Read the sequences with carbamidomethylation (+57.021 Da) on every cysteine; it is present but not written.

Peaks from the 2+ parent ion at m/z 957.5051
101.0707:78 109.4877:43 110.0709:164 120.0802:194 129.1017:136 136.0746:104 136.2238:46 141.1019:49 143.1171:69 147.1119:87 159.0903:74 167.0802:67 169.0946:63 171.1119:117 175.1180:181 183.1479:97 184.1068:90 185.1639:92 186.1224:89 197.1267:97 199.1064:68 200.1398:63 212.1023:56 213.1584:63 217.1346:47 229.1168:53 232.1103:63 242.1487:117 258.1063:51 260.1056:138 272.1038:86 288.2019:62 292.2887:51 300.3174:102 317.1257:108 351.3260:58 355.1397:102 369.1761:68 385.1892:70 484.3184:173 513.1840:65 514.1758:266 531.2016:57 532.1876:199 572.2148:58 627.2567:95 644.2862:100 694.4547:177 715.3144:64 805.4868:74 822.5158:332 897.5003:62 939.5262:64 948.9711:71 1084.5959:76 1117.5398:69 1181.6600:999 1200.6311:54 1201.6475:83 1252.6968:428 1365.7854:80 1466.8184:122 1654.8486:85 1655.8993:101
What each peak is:
101.07	a1
120.08	imm(F)
141.10	int. AP-28
169.09	int. AP
175.12	y1
185.16	int. VL-28
197.13	int. PV
213.16	int. VL
232.11	a2
260.11	b2
288.20	y2
317.13	b3
484.32	y4
531.20	b5-18
532.19	b5-17
644.29	b6-18
694.45	y6
715.31	b7-18
805.49	y7-17
822.52	y7
948.97	precursor-17^2
1084.60	y9
1181.66	y10
1252.70	y11
1365.79	y12
1466.82	y13
Proposed peptides:
- QMGMTLAPFDQPLPVLR (secure, 99%)
Modifications: none; Elemental formula: C86H140N22O23S2; Monoisotopic mass: 1912.9903 Da; Measured neutral mass: 1912.996 Da

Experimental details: The proteins were cleaved with trypsin. Note that the instrument was Q Exactive HF-X.